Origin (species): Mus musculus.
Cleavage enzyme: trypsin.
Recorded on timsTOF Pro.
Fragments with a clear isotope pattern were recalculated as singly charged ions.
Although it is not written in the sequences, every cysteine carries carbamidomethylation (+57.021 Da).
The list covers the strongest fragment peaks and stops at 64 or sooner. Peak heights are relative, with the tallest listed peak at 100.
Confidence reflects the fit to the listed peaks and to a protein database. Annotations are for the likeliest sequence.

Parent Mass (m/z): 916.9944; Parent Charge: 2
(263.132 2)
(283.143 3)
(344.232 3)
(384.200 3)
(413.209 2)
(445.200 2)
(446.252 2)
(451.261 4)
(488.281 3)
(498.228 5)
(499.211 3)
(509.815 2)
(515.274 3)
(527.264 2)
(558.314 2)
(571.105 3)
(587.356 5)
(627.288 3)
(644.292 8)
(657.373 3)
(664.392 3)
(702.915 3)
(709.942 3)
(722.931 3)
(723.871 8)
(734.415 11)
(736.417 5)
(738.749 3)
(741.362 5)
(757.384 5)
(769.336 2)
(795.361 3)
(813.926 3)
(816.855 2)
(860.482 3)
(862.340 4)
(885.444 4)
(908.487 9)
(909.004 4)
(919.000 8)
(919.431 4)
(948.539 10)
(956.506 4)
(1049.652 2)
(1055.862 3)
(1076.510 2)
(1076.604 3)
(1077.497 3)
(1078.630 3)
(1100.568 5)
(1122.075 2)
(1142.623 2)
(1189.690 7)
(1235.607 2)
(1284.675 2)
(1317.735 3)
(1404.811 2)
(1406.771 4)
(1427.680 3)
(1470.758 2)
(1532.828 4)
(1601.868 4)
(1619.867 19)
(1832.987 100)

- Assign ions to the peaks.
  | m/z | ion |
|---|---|
| 488.281 | y4 |
| 587.356 | y5 |
| 734.415 | y6 |
| 948.539 | y7 |
| 1076.604 | y8 |
| 1189.690 | y9 |
| 1317.735 | y10 |
| 1404.811 | y11 |
| 1532.828 | y12 |
| 1619.867 | y13 |
| 644.292 | b6 |
| 757.384 | b7 |
| 885.444 | b8 |
| 1601.868 | y13-H2O |
| 283.143 | b3-H2O |
| 498.228 | b5-H2O |
| 499.211 | b5-NH3 |
| 908.487 | precursor-NH3^2+ |
| 1832.987 | precursor |

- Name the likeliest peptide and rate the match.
  NVSQSQLQK(+86.04)FVELAR (90%)

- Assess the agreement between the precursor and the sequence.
  theoretical_mz=916.9969; error=-2.7 ppm.

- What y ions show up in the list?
  y4, y5, y6, y7, y8, y9, y10, y11, y12 and y13.

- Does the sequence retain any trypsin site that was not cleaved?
  Count: 0.

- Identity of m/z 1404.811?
  What appears at m/z 1404.811 is y11, namely the last 11 residues (SQLQKFVELAR), charge 1+.